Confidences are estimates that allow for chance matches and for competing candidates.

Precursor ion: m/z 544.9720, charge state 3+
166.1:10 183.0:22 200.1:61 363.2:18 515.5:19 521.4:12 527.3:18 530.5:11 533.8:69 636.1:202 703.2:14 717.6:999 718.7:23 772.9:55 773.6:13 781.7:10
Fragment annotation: 636.1 is y(11)^2; 717.6 is y(12)^2; 200.1 is b(2); 363.2 is b(3); 183.0 is b(2)-NH3
Peptide candidates:
#1 AQYPIAEMVELLKK, 0.90
Formula: C75H125N17O21S
Backbone bonds with an ion: 2 of 13
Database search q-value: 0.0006

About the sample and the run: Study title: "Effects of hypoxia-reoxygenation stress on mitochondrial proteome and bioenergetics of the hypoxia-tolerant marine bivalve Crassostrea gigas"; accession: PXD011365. Species: Magallana gigas. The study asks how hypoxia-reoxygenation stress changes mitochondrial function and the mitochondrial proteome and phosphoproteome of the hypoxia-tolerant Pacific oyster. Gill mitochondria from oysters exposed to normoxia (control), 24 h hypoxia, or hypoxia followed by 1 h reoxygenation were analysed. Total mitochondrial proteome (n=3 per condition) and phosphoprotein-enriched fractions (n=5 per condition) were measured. Conditions of this sample: material: gill mitochondria. The protease here was trypsin. Acquired with CID fragmentation. Fragments were measured at unit resolution, so match them within 0.5 m/z.